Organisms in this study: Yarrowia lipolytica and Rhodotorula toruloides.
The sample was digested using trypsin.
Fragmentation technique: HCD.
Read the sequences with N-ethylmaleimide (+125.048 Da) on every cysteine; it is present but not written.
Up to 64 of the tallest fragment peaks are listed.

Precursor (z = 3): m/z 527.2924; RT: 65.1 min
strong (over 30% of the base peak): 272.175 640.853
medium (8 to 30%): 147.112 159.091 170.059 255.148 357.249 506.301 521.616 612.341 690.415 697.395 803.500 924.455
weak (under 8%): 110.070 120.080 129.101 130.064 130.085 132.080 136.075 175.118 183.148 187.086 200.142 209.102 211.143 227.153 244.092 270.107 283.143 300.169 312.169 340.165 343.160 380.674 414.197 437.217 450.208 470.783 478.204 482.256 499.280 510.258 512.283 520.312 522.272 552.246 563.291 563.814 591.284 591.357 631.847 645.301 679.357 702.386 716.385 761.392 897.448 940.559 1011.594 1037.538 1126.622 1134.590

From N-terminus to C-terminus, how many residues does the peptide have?
The peptide is 14 residues long.

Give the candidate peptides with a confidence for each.
WIGPDAHIVAYPIK
Assignment confidence: 0.99

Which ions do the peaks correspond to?
ion	m/z
y12++	640.853
a2	272.175
y13++	697.395
p-NH3+++	521.616
y11++	612.341
immonium W	159.091
y3	357.249
y7	803.500
y6	690.415
y9++	506.301
y1	147.112
b2	300.169
y8	940.559
immonium Y	136.075
y1-H2O	129.101
y4	520.312
y1-NH3	130.085
y8++	470.783
int(PI-CO)	183.148
immonium H	110.070
int(GPD)	270.107
y10	1126.622
int(PI)	211.143
y12-H2O++	631.847
int(AH)	209.102
y9	1011.594
y10++	563.814

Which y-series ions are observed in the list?
y1, y3, y4, y6, y7, y8, y9, y10, y11, y12 and y13.

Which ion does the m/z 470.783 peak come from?
m/z 470.783 is identified as y8++, representing the last 8 residues (HIVAYPIK), charge 2+.